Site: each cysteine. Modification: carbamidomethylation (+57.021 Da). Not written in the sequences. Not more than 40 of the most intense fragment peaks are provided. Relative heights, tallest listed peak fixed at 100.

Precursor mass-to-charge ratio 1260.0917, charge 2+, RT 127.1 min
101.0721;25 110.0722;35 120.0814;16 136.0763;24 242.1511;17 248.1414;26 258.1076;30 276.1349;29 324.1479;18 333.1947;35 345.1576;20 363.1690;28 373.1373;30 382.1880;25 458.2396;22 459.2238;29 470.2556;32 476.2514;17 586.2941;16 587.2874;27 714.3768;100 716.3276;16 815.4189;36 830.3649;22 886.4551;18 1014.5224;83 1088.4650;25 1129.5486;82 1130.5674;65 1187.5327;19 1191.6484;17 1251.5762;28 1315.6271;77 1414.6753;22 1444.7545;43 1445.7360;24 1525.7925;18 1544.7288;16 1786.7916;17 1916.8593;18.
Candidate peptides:
#1 QFSLQEDQEVWN(+0.98)GAATPFHWK, 0.99
Modifications: deamidation on N12 | Molecular formula: C116H159N29O35 | Calculated monoisotopic mass: 2518.1553 Da | Measured neutral mass: 2518.169 Da | Residues the ladder does not order: Q1-F2, Q5-E6, D7-E9, G13-A14, P17-F18, W20-K21
Labelled peaks: a1 = 101.07; immonium H = 110.07; immonium F = 120.08; internal LQ = 242.15; a2 = 248.14; internal QE = 258.11; b2 = 276.13; internal HW = 324.15; y2 = 333.19; b3-H2O = 345.16; b3 = 363.17; internal QED = 373.14; internal PFH = 382.19; b4-H2O = 458.24; b4-NH3 = 459.22; y3 = 470.26; b4 = 476.25; b5-H2O = 586.29; b5-NH3 = 587.29; y5 = 714.38; b6-NH3 = 716.33; y6 = 815.42; b7-H2O = 830.36; y7 = 886.46; y9 = 1014.52; b9-NH3 = 1088.47; y10 = 1129.55; b10-NH3 = 1187.53; p-NH3++ = 1251.58; y11 = 1315.63; y12 = 1414.68; y15 = 1786.79

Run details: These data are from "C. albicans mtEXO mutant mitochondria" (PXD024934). Taxon: Candida albicans. Recorded for this sample: material: isolated mitochondria; extract: FASP trypsin digest. Proteins were subjected to digestion with trypsin. Data were collected with HCD fragmentation on LTQ Orbitrap Elite.